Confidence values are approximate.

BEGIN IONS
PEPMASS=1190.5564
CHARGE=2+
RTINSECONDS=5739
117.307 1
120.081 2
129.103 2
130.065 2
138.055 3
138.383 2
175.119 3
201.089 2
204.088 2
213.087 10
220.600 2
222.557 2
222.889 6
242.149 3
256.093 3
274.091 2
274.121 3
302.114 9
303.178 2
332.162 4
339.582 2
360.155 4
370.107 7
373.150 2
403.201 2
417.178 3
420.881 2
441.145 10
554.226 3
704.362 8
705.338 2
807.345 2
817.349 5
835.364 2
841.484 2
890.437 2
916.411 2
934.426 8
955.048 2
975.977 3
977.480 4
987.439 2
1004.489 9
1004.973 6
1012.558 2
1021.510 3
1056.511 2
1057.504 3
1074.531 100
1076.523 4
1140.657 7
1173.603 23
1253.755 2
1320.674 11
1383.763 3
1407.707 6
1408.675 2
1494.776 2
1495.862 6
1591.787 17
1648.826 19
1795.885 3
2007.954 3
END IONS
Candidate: DWAPDFGPSSFVPSWGATATGAR
Est. probability: 0.99
PTMs: none; Molecular formula: C109H150N28O33; Calculated mass: 2379.0920 Da; Matched intensity: 66%; Backbone bonds with an ion: 14 of 22; Residues the ladder does not order: D1-W2, P4-D5, P8-S9, G16-T20, G21-A22
Marked peaks:
1074.531 y11
1173.603 y12
1648.826 y17
1591.787 y16
1320.674 y13
213.087 int. PD
1004.489 y20^2+
302.114 b2
704.362 y8
1407.707 y14
360.155 int. PDF
977.480 y10
274.121 a2
1795.885 y18
417.178 int. PDFG
1057.504 y11-NH3
2007.954 y20
175.119 y1
373.150 b3
120.081 immonium F
890.437 y9
1056.511 y11-H2O
303.178 y3

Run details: The sample under study is from Homo sapiens. The sample: material: liver tissue; method: LC-MS/MS, Q Exactive HF. Ion dissociation was performed by HCD.